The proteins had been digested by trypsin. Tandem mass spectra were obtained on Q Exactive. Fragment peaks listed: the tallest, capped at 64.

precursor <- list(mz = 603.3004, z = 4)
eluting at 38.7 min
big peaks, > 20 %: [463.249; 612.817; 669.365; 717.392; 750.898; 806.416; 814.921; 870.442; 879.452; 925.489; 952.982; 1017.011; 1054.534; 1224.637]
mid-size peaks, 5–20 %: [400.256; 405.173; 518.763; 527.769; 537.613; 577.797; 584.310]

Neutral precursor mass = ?
2409.172 Da; that is (m/z − 1.00728) times 4.

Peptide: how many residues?
21 residues.

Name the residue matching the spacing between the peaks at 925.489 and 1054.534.
That is a gap of 129.045, so it matches glutamate (E) (residue mass 129.043).

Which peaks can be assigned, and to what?
* 463.249 = y8^2
* 518.763 = y9-H2O^2
* 527.769 = y9^2
* 584.310 = y10^2
* 612.817 = y11^2
* 669.365 = y12^2
* 717.392 = y6
* 750.898 = y13^2
* 806.416 = y14-NH3^2
* 814.921 = y14^2
* 870.442 = y15-H2O^2
* 879.452 = y15^2
* 925.489 = y8
* 952.982 = y16^2
* 1017.011 = y18^2
* 1054.534 = y9
* 1224.637 = y11

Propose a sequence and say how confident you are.
1. DVYGAFEQYLGLEHADTTPKR, probability 0.99

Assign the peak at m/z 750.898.
m/z 750.898 is labelled y13^2, which refers to the last 13 residues (YLGLEHADTTPKR), charge 2+.

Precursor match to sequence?
Taking 603.2973 as the calculated m/z, the error equals +5.1 ppm.

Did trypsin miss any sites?
1 found, after K20.